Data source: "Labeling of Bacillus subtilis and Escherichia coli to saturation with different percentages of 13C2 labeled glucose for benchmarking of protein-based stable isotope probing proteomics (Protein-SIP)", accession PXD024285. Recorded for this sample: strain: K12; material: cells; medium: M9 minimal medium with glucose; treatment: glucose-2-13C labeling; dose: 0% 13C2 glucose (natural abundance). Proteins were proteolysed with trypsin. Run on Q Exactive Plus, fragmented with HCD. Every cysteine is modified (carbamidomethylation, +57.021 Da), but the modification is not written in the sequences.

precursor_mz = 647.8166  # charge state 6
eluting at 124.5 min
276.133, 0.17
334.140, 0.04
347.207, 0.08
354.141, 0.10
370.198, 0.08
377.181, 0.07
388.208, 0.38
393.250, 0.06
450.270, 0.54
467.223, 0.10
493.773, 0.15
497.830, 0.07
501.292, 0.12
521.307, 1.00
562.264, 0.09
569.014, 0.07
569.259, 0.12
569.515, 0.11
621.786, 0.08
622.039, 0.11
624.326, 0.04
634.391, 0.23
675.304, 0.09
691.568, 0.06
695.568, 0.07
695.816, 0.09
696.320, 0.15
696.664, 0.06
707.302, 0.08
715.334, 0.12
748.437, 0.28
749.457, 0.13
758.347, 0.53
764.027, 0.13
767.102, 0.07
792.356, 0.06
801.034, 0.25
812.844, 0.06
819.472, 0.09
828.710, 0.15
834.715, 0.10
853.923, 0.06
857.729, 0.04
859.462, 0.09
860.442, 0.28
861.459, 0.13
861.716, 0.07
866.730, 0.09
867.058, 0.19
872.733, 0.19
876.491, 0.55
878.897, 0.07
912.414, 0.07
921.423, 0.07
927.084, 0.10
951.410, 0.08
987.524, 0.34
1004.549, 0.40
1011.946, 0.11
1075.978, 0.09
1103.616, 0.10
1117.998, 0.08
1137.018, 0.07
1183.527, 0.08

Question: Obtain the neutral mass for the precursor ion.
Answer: Multiplying (m/z − 1.00728) by 6 gives a neutral mass of 3880.856 Da.

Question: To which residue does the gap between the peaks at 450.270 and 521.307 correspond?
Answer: The spacing of 71.037 matches alanine (A), whose residue mass is 71.037.

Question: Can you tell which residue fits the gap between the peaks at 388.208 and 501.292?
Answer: Spacing 113.084 -> leucine or isoleucine (L/I), residue mass 113.084.

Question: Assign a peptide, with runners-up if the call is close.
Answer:
1. LHHIMLDIHHACVEHGGEGEQTNYVQGANIAGFVK, probability 0.99

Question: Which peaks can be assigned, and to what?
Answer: 276.13 = int(AGF), 370.20 = b3-18, 377.18 = int(NYV), 388.21 = b3, 393.25 = y3, 450.27 = y4, 501.29 = b4, 521.31 = y5, 624.33 = b10(2+), 634.39 = y6, 696.32 = b18(3+), 715.33 = b19(3+), 748.44 = y7, 758.35 = b20(3+), 801.03 = b21(3+), 819.47 = y8, 834.72 = b22(3+), 859.46 = y9-17, 860.44 = b7, 872.73 = b23(3+), 876.49 = y9, 927.08 = b24(3+), 987.52 = y10-17, 1004.55 = y10, 1103.62 = y11, 1137.02 = b20(2+)